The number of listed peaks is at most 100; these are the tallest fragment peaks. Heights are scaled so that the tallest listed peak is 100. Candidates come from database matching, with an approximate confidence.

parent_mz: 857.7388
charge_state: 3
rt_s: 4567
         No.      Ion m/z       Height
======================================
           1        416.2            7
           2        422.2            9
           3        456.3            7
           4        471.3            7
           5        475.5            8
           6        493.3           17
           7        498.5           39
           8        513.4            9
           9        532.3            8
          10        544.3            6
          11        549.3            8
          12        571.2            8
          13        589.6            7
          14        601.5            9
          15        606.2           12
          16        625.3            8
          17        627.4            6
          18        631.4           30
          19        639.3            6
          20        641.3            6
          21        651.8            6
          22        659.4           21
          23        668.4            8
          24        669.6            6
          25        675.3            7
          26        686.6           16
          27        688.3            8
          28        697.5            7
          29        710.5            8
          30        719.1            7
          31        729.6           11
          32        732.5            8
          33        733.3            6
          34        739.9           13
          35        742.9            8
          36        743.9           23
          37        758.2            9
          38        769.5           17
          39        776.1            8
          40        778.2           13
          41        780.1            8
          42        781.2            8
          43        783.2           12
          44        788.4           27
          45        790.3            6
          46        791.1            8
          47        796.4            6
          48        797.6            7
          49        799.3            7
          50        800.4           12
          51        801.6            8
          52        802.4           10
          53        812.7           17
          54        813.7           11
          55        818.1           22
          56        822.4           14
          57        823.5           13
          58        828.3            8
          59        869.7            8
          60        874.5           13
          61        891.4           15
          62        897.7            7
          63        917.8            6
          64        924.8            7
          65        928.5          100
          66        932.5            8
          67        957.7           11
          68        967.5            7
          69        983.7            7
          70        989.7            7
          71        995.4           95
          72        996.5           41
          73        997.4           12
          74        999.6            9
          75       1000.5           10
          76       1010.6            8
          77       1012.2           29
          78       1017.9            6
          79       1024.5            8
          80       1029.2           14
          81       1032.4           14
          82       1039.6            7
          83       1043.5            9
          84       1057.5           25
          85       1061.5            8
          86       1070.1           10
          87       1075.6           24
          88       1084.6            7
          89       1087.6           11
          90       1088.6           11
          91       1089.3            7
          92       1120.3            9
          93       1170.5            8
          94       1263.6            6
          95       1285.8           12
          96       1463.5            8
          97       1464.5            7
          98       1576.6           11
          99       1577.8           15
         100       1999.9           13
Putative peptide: GFMNVDNLPVFGDGLPEYLASC[Carbamidomethyl]R
Reliability: 0.99
Elemental formula: C114H171N29O35S2
Calculated mass: 2570.1934 Da
Precursor error: +0.5 ppm
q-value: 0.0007
Protein match: Transmembrane 9 superfamily member (TCDM_07779, V5D9U0)
Residues: 135-157
Organism: Trypanosoma cruzi
Ions assigned:
mz,ion
995.4,y8+
996.5,y8+ M+1
498.5,y8++
1012.2,y18++
1075.6,b20++
769.5,y6+
493.3,y4+
891.4,b8+
778.2,b7+
606.2,y5+
1576.6,b15+
1087.6,b10+
422.2,y3+
1463.5,b14+
1061.5,y19++
780.1,b15-H2O++
742.9,y13++
549.3,b5+
532.3,b5-NH3+
732.5,b14++
897.7,y16++
983.7,b18++
1464.5,b14+ M+1

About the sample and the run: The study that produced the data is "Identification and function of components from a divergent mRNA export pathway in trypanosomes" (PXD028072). Sample origin: Trypanosoma cruzi Dm28c. The sample: strain: Dm28c; genotype: wild type. Proteins were proteolysed with trypsin. Spectra from LTQ Orbitrap XL ETD. Low-resolution MS/MS; allow 0.5 m/z on fragment masses.